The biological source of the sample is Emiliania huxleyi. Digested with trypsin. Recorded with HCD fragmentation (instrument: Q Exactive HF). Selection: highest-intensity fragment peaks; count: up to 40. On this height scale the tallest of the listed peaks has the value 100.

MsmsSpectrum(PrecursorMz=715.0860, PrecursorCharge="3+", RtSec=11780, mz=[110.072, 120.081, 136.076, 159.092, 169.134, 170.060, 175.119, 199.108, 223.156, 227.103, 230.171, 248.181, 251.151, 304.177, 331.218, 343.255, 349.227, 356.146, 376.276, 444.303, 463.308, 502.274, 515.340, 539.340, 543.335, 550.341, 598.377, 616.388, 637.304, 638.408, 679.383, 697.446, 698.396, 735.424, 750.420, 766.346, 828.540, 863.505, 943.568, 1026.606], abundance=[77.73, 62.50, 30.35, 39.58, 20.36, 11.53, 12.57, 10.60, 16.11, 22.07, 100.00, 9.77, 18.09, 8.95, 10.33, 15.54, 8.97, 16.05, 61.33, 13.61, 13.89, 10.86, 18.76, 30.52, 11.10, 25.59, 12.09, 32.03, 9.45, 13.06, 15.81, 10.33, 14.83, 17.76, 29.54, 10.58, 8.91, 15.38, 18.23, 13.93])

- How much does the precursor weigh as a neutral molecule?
  Applying (m/z − 1.00728) × 3 yields 2142.236 Da.

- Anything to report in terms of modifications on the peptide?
  Yes, it bears a TMT 6/10/11-plex tag on the N-terminus and a TMT 6/10/11-plex tag on K16.

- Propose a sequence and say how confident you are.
  [TMT6plex]-TLATVIDTVHLAESSK[TMT6plex]
Estimated confidence: near certain
Close rivals: nothing close

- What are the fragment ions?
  {"y1": 376.276, "y2": 463.308, "y3": 550.341, "y4": 679.383, "y5": 750.420, "y6": 863.505, "b1": 331.218, "b2": 444.303, "b3": 515.340, "b4": 616.388, "b6": 828.540, "b7": 943.568, "y2-18^2+": 223.156, "b4-18": 598.377, "b5-18": 697.446, "b8-18": 1026.606, "int HL": 251.151, "H immonium": 110.072, "cleaved tag": 230.171}

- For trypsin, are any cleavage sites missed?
  Missed sites: 0.

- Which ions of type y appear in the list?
  y1, y2, y3, y4, y5 and y6.

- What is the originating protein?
  Uncharacterized protein (EMIHUDRAFT_444491, R1CF35), residues 278 to 293 (other genes whose proteins hold it: 2).